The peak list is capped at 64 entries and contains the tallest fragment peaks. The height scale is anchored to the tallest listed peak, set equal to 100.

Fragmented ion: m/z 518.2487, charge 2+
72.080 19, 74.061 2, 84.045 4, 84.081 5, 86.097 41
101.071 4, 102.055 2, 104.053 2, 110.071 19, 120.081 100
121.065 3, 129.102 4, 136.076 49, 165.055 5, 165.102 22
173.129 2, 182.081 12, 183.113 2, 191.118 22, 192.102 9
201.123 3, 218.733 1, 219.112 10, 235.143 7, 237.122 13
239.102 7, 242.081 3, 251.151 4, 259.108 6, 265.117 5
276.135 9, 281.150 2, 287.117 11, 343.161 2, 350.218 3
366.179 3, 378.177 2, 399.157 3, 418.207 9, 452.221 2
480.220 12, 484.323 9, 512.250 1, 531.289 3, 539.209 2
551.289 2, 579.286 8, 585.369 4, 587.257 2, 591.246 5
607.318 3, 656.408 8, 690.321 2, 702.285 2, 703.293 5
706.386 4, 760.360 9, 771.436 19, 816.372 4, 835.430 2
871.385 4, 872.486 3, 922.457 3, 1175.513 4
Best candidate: FQNDIHVY
How sure: very strong
Competing matches: none close
Error: +0.7 ppm
Organism: Homo sapiens
Observed mass: 1034.483 Da
Peak assignments:
ion	m/z
imm(V)	72.080
imm(Q-NH3)	84.045
imm(L/I)	86.097
imm(Q)	101.071
imm(H)	110.071
imm(F)	120.081
imm(Y)	136.076
y1	182.081
int. IH	251.151
b2-NH3	259.108
b2	276.135
y2	281.150
int. NDI	343.161
int. IHV	350.218
int. DIH	366.179
b6^2+	378.177
y3	418.207
int. NDIH	480.220
y4	531.289
y6	760.360
y7-NH3	871.385

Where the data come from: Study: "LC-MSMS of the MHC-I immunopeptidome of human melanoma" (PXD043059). The sample analysed here came from Homo sapiens. Experimental condition: extract: MHC class I immunoprecipitated peptides. Take into account that no protease digestion was applied to these peptides. Instrument: orbitrap.